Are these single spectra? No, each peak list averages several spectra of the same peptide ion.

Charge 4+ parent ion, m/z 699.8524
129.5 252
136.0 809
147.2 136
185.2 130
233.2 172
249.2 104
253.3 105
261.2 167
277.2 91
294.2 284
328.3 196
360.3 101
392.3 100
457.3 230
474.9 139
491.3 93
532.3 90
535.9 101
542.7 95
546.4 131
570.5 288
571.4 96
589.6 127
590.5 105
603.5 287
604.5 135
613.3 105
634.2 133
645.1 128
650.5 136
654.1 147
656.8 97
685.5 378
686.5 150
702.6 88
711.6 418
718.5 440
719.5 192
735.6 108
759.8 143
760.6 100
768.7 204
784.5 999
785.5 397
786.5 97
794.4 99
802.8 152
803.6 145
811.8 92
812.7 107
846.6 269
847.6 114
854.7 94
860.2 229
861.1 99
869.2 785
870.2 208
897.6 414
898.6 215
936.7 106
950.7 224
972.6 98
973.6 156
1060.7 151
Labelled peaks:
136.0 → Imm-Y
147.2 → y1
253.3 → b2-NH3
277.2 → y2-NH3
294.2 → y2
457.3 → y3
546.4 → b4
570.5 → y4
571.4 → y4 isotope
603.5 → b10++ or b5
645.1 → b11-H2O++
654.1 → b11++
685.5 → y5
686.5 → y5 isotope
702.6 → b12-H2O++
711.6 → b12++
718.5 → b6
719.5 → b6 isotope
768.7 → b13++
784.5 → y6
785.5 → y6 isotope
846.6 → b7
847.6 → b7 isotope
869.2 → b15++
897.6 → y7
898.6 → y7 isotope
950.7 → b16++
1060.7 → y8
First choice: LRFEGDKPYVTDNSNYIVDLYFK - very high, 99%
Share of listed intensity explained: 64% | Residues the ladder does not order: L1-E4, G5-D6, P8-T11, S14-N15

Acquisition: Sample species: Zea mays. Fragment ions were generated by HCD. Expect fragment mass errors of up to 0.5 m/z.